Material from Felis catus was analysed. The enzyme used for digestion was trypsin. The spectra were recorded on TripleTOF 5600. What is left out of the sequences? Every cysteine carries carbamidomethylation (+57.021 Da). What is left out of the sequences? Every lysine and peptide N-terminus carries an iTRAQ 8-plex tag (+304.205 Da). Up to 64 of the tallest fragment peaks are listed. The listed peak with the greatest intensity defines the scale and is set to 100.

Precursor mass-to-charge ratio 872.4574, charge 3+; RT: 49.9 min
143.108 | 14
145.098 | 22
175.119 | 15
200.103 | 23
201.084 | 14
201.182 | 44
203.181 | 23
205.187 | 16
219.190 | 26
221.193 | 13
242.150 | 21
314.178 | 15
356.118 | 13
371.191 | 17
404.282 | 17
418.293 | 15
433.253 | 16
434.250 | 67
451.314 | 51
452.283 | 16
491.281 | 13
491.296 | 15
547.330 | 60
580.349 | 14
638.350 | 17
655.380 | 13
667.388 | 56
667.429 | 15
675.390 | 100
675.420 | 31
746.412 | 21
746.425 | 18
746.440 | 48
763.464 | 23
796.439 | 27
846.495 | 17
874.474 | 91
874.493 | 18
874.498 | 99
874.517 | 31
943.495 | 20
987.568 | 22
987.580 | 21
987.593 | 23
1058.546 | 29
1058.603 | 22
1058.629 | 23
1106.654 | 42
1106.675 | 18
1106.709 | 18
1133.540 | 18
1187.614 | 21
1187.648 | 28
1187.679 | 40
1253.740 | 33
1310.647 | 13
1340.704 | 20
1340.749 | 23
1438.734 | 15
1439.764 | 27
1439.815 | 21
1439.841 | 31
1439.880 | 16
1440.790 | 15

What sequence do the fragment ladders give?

Precursor: m/z 872.4574; charge: 3+; neutral mass: 2614.350 Da.

y series, reading in from the C-terminus, initial value water plus a proton (19.018):
y1 451.314: +432.296 = K(+304.21)
y2 580.349: +129.035 = E
y3 667.388: +87.039 = S
y4 796.439: +129.051 = E
y5 943.495: +147.056 = F
MH+ - last y ion: 1671.86 = unidentified residues

Take a proton (1.007) as the start and read the b series from the N-terminus:
b1 434.250: +433.243 = E with the terminal +304.21
b2 547.330: +113.080 = L/I
b3 675.390: +128.060 = Q
b4 746.440: +71.050 = A
b5 874.493: +128.053 = Q
b6 987.580: +113.087 = L/I
b7 1058.603: +71.023 = A
b8 1187.648: +129.045 = E

From b 1187.648, y 943.495 and the neutral mass: 485.22 = unidentified residues

Reading, N- to C-terminus: ELQAQLAE{485.22}FESEK (unresolved stretches are given as masses). L = Leu or Ile.

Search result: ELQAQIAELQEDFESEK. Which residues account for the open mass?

485.22 = LQED (calculated 485.212)
Whole peptide: calculated 2614.359 Da, measured 2614.350.

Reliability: confident
Explained peaks: 371.191 [internal-ELQ], 434.250 [b1], 451.314 [y1], 547.330 [b2], 580.349 [y2], 667.388 [y3], 675.390 [b3], 746.440 [b4], 796.439 [y4], 846.495 [a5], 874.493 [b5], 943.495 [y5], 987.580 [b6], 1058.546 [y6], 1058.603 [b7], 1187.648 [b8]